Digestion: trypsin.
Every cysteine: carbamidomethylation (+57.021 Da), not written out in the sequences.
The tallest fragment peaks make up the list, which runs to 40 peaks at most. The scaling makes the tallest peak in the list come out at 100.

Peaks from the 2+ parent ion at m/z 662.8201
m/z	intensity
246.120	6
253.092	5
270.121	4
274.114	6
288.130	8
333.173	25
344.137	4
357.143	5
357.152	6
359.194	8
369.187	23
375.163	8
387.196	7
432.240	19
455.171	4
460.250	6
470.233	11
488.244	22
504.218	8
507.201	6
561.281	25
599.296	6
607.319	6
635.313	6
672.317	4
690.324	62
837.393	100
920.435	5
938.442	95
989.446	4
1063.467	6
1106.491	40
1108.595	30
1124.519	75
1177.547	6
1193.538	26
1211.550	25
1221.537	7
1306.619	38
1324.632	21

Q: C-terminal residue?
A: K, that is, lysine.

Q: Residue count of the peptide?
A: It contains 11 residues.

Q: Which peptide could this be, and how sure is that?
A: LSWTFEEVDAK [0.99]

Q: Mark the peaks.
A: 837.393 y7, 938.442 y8, 1124.519 y9, 690.324 y6, 1106.491 y9-H2O, 1193.538 y10-H2O, 561.281 y5, 1211.550 y10, 333.173 y3, 369.187 b3-H2O, 488.244 b4, 1324.632 precursor, 432.240 y4, 470.233 b4-H2O, 288.130 internal WT, 375.163 internal SWT, 387.196 b3, 274.114 internal SW, 460.250 a4, 607.319 a5, 635.313 b5, 507.201 internal TFEE, 246.120 internal SW-CO, 357.152 internal SWT-H2O, 920.435 y8-H2O, 270.121 internal WT-H2O, 672.317 y6-H2O

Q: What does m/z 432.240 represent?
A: Ion y4 is the peak at m/z 432.240: the last 4 residues (VDAK), charge 1+.